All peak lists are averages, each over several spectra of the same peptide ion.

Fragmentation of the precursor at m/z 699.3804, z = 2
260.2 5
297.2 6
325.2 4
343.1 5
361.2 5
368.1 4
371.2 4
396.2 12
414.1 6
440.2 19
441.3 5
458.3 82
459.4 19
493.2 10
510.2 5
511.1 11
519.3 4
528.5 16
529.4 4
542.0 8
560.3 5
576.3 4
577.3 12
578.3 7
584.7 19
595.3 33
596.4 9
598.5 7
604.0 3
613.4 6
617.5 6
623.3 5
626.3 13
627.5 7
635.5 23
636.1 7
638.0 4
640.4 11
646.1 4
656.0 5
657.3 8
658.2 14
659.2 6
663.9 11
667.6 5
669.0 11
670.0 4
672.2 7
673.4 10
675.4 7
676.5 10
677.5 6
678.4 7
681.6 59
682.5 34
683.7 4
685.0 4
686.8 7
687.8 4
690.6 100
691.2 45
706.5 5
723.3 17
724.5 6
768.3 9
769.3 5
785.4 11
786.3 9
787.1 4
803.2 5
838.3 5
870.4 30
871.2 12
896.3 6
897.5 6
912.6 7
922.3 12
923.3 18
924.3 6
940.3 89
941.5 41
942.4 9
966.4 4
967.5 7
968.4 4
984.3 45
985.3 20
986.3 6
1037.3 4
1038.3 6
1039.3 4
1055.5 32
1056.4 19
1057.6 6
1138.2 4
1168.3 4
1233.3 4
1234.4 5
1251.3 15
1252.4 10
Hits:
* AGTLANFQHPTLK | 0.99
Chemical formula: C63H100N18O18 | Cleavages seen: 11 of 12 | Organism: Escherichia coli | Order taken from the database: L12-K13
Identified fragments: y2 (260.2), b4-18 (325.2), y3 (361.2), b5-18 (396.2), b5 (414.1), y4-18 (440.2), y4 (458.3), y4 iso1 (459.4), b6-18 (510.2), b6-17 (511.1), y9^2 or b6 (528.5), y5-18 (577.3), y10^2 (584.7), y5 (595.3), y5 iso1 (596.4), b12^2 or y11-18^2 (626.3), y11^2 (635.5), b7-18 (657.3), b7-17 (658.2), b7-17 iso1 (659.2), y12^2 (663.9), b7 (675.4), parent-18^2 (690.6), parent-17^2 (691.2), y6 (723.3), b8-18 (785.4), b8 (803.2), y7 (870.4), b9-18 (922.3), b9-17 (923.3), b9-17 iso1 (924.3), b9 (940.3), y8-18 (966.4), y8-17 (967.5), y8-17 iso1 (968.4), y8 (984.3), y8 iso1 (985.3), y9 (1055.5), y9 iso1 (1056.4)

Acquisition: Source species: Escherichia coli. Method used for fragmentation: CID. Fragment tolerance: 0.5 m/z.